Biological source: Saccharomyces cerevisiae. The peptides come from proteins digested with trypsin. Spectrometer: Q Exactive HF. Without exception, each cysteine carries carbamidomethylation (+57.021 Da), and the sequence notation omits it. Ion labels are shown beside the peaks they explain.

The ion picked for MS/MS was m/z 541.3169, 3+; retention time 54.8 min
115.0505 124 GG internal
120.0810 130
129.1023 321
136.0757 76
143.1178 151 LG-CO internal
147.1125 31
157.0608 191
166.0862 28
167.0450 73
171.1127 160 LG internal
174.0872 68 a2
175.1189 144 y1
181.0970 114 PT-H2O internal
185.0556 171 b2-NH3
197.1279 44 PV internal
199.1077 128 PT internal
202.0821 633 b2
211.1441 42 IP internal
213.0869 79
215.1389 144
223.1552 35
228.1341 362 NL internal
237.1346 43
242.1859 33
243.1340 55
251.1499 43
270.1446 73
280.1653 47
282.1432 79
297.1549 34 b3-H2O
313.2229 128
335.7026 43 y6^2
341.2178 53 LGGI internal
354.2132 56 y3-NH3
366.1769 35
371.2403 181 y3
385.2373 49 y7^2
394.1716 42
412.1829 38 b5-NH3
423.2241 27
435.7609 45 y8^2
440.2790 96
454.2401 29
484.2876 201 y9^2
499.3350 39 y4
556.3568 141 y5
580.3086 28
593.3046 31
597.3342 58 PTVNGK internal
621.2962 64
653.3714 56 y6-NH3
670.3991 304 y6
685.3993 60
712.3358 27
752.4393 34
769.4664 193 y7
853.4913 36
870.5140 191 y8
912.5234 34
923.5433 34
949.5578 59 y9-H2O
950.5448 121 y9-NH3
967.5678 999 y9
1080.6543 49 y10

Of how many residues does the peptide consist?
The peptide has 16 residues.

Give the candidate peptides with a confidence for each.
* SNLGGIIPTVNGKPVR - confident

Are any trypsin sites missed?
None were missed.

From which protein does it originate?
Transposon Ty1-DR6 Gag polyprotein (TY1A-DR6, P0CX70), residues 195 to 210; it is shared, with other genes numbering 45.

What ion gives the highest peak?
The ion y9 accounts for m/z 967.5678: the last 9 residues (PTVNGKPVR), charge 1+.